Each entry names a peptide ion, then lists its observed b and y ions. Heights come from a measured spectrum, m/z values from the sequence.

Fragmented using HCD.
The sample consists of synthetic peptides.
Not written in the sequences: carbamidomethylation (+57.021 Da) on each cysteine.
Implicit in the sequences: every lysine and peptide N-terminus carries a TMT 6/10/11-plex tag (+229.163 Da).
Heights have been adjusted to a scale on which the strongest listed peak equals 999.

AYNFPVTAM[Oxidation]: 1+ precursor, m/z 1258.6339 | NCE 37
166.053[60] [y1]  237.090[20] [y2]
301.207[350] [b1]  338.138[20] [y3]
464.271[350] [b2]  534.259[30] [y5]
578.314[999] [b3]  725.382[430] [b4]
822.435[60] [b5]  921.503[70] [b6]
1022.551[30] [b7]

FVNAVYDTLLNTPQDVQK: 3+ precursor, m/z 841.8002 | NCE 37
376.276[579] [y1]  377.239[100] [b1]
472.274[200] [y6++]  476.307[170] [b2]
504.334[410] [y2]  590.350[170] [b3]
603.403[300] [y3]  661.387[509] [b4]
718.430[280] [y4]  760.456[999] [b5]
846.488[110] [y5]  923.519[170] [b6]
943.541[789] [y6]  1038.546[260] [b7]
1139.593[220] [b8]  1158.632[110] [y8]
1252.677[80] [b9]

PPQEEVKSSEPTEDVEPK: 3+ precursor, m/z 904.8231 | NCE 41
327.223[30] [b1]  376.276[160] [y1]
473.328[999] [y2]  552.334[40] [b3]
602.371[80] [y3]  633.877[50] [b7++]
677.393[30] [b8++]  681.377[60] [b4]
701.440[100] [y4]  720.909[30] [b9++]
785.430[80] [b10++]  810.419[90] [b5]
816.466[30] [y5]  833.956[10] [b11++]
909.488[40] [b6]  945.509[10] [y6]
949.001[20] [b13++]  1006.515[100] [b14++]
1046.557[10] [y7]  1120.570[20] [b16++]
1143.609[40] [y8]  1193.623[10] [y17++]

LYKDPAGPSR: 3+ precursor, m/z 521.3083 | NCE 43
175.119[160] [y1]  343.254[120] [b1]
359.204[30] [y3]  416.225[60] [y4]
432.291[50] [b3++]  487.262[30] [y5]
489.805[719] [b4++]  506.318[50] [b2]
538.331[40] [b5++]  573.850[80] [b6++]
584.315[999] [y6]  602.361[110] [b7++]
610.335[30] [y9++]  694.403[20] [b9++]
699.342[10] [y7]

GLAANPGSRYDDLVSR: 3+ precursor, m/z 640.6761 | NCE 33
175.119[333] [y1]  262.151[67] [y2]
287.192[53] [b1]  361.219[40] [y3]
400.276[80] [b2]  471.313[120] [b3]
474.303[666] [y4]  512.265[13] [y8++]
527.304[120] [b9++]  542.350[173] [b4]
555.781[13] [y9++]  589.330[240] [y5]
608.835[67] [b10++]  632.818[93] [y11++]
656.393[373] [b5]  666.349[426] [b11++]
689.839[13] [y12++]  704.357[53] [y6]
723.862[999] [b12++]  725.358[27] [y13++]
760.876[53] [y14++]  780.404[240] [b13++]
810.467[27] [b7]  817.418[27] [y15++]
829.939[160] [b14++]  867.421[93] [y7]
873.455[120] [b15++]  897.499[13] [b8]

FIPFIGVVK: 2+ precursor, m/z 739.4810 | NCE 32
376.276[180] [y1]  377.239[500] [b1]
475.344[130] [y2]  490.323[859] [b2]
494.823[30] [y7++]  551.365[40] [y8++]
574.413[40] [y3]  587.375[10] [b3]
631.434[230] [y4]  734.444[70] [b4]
744.518[100] [y5]  847.528[90] [b5]
891.586[40] [y6]  904.549[40] [b6]
988.639[999] [y7]  1003.618[60] [b7]
1101.723[110] [y8]  1102.686[90] [b8]

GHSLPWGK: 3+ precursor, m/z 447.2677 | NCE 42
212.629[290] [b2++]  256.145[410] [b3++]
287.192[190] [b1]  310.192[10] [y3++]
312.687[10] [b4++]  358.718[50] [y4++]
376.276[150] [y1]  424.251[539] [b2]
433.297[999] [y2]  511.283[629] [b3]
619.377[579] [y3]  624.367[100] [b4]
716.429[160] [y4]

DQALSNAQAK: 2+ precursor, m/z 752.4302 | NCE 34
345.197[749] [b1]  376.276[649] [y1]
447.313[529] [y2]  473.256[480] [b2]
516.306[190] [y8++]  544.293[689] [b3]
575.371[330] [y3]  646.409[300] [y4]
657.377[669] [b4]  744.409[999] [b5]
760.451[330] [y5]  847.484[699] [y6]
858.452[280] [b6]  929.489[280] [b7]
960.568[310] [y7]  1031.605[230] [y8]
1057.548[300] [b8]  1128.585[210] [b9]
1159.663[240] [y9]

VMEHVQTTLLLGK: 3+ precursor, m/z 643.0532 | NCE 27
363.694[110] [b4++]  376.276[120] [y1]
413.228[110] [b5++]  433.297[999] [y2]
477.257[310] [b6++]  527.781[180] [b7++]
546.381[699] [y3]  578.305[410] [b8++]
634.847[649] [b9++]  659.465[470] [y4]
691.389[829] [b10++]  726.381[90] [b4]
734.440[20] [y11++]  747.931[310] [b11++]
772.549[170] [y5]  776.442[60] [b12++]
825.449[80] [b5]  873.597[90] [y6]
974.645[80] [y7]  1102.703[40] [y8]

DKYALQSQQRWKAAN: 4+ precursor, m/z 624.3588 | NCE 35
133.061[254] [y1]  204.098[73] [y2]
345.197[509] [b1]  351.731[291] [b2++]
433.263[454] [b3++]  468.781[999] [b4++]
487.790[54] [y6++]  525.323[799] [b5++]
551.820[109] [y7++]  559.654[291] [b10+++]
589.353[963] [b6++]  615.849[236] [y8++]
621.681[73] [b11+++]  632.393[236] [y4]
632.869[490] [b7++]  659.365[109] [y9++]
696.898[254] [b8++]  717.413[436] [y14+++]
723.394[182] [y10++]  760.927[200] [b9++]
779.936[145] [y11++]  815.455[91] [y12++]
818.472[236] [y5]  896.986[109] [y13++]
1049.640[73] [b5]

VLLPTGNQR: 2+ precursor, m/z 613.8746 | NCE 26
175.119[170] [y1]  303.178[30] [y2]
329.239[609] [b1]  442.323[470] [b2]
474.242[20] [y4]  555.407[999] [b3]
575.290[20] [y5]  672.342[789] [y6]
753.507[110] [b5]  785.426[310] [y7]
810.529[60] [b6]  898.510[639] [y8]
924.572[80] [b7]  1052.630[110] [b8]

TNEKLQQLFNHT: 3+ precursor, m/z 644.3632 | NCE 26
257.124[433] [y2]  371.167[181] [y3]
466.284[72] [b4++]  518.236[96] [y4]
522.826[120] [b5++]  574.303[36] [b3]
586.856[241] [b6++]  631.320[48] [y5]
650.885[397] [b7++]  679.393[36] [y9++]
707.427[493] [b8++]  780.961[481] [b9++]
837.983[999] [b10++]  906.512[24] [b11++]